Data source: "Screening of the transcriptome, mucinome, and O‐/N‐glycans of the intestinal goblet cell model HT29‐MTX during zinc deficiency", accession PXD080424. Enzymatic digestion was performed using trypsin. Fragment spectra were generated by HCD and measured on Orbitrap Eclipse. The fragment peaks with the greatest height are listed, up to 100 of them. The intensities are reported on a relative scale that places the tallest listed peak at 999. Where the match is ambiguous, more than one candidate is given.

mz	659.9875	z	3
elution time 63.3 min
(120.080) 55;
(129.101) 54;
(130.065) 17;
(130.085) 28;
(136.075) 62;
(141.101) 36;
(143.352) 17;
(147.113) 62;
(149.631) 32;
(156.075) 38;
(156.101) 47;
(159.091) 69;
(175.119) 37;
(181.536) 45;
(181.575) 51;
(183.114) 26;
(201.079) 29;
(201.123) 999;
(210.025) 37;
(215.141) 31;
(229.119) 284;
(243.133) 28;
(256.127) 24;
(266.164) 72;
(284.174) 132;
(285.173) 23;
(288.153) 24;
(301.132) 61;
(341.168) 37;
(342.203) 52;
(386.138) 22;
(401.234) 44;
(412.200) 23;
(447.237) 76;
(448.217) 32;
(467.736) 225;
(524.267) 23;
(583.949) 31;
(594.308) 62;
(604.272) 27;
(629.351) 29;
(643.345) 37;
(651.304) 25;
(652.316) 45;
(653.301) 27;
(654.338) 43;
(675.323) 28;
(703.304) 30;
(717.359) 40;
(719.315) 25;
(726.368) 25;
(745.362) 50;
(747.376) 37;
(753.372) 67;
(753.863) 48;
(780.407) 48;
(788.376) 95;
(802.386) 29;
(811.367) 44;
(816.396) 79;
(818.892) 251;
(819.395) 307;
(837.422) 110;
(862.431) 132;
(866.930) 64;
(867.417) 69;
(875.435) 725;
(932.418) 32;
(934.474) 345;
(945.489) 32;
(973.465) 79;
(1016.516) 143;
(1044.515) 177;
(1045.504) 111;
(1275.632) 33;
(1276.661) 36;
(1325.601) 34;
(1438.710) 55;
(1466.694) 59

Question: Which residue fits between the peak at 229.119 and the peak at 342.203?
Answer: The difference is 113.084, which corresponds to leucine or isoleucine (L/I), residue mass 113.084.

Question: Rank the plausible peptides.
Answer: DIIMRPSC(cam)APGWFYHK
Match confidence: 99%

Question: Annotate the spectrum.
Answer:
120.080: imm(F)
130.085: y1-17
136.075: imm(Y)
147.113: y1
159.091: imm(W)
201.123: a2
229.119: b2
266.164: y2-18
284.174: y2
288.153: int(MR)
301.132: int(YH)
342.203: b3
401.234: int(IMR)
412.200: int(APGW)
447.237: y3
467.736: y7^2+
594.308: y4
629.351: b5
675.323: y11^2+
753.372: y12^2+
818.892: y13^2+
819.395: y13^2+ iso1
837.422: y6
866.930: y14-17^2+
875.435: y14^2+
934.474: y7
973.465: b8
1016.516: a9
1044.515: b9

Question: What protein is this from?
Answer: Regenerating islet-derived protein 4 (REG4, Q9BYZ8), residues 23 to 38.

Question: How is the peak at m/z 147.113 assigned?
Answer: The annotation at m/z 147.113 is y1, which stands for the last residue (K), charge 1+.

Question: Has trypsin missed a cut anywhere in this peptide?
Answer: Missed sites: 0.